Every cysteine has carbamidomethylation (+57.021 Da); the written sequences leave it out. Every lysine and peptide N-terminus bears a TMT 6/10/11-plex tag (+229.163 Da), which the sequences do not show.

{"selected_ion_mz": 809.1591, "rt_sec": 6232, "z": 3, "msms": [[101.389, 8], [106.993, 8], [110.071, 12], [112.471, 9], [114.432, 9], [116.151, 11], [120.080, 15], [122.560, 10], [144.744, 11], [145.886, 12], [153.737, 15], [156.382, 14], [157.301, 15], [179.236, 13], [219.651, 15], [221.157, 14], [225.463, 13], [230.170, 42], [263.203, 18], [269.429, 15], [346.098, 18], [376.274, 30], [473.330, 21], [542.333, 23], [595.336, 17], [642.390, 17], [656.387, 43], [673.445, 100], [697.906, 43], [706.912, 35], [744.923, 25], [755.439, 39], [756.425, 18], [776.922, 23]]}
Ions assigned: 376.274 -> y1, 673.445 -> y4, 542.333 -> b6²⁺, 656.387 -> b8²⁺, 706.912 -> b9²⁺, 697.906 -> b9-H2O²⁺, 230.170 -> cleaved tag
Proposed peptides:
1. KENGPVVETIQVPLSK [strong]
Modified residues: only the fixed ones
Chemical formula: C101[13C]12H192N23[15N]3O31
Calculated monoisotopic mass: 2424.4560 Da
Mass error: -0.2 ppm
Bond coverage: 5 of 15
Organism: Felis catus
Measured neutral mass: 2424.455 Da
Order not fixed by the main ion series: K1-V6, V7-E8, I10-V12, P13-S15

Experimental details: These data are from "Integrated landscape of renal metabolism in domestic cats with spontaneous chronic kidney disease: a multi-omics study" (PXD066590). Material from Felis catus was analysed. Conditions of this sample: material: kidney medulla. Proteins were cut into peptides with trypsin. What were the spectra measured on? Orbitrap Fusion Lumos.